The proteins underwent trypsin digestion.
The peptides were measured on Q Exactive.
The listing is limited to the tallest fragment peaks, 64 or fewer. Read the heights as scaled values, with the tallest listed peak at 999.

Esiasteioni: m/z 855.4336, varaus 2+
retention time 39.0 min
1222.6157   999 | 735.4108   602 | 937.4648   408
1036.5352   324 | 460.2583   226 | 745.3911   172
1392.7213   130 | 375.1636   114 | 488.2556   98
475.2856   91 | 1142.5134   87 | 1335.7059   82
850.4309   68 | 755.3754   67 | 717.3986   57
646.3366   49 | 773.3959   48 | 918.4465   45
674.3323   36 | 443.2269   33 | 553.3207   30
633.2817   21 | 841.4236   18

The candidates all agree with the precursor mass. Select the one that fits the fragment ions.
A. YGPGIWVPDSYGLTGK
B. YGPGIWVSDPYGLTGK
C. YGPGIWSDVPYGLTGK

Choice B (YGPGIWVSDPYGLTGK). b and y ions that find a matching peak: 11 for A, 13 for B and 10 for C.

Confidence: high, 99%
Peak labels: 475.2856 y5; 735.4108 y7; 850.4309 y8; 937.4648 y9; 1036.5352 y10; 1222.6157 y11; 1335.7059 y12; 1392.7213 y13; 745.3911 y14²⁺; 375.1636 b4; 488.2556 b5; 674.3323 b6; 773.3959 b7; 717.3986 y7-H2O; 755.3754 b7-H2O; 460.2583 a5; 646.3366 a6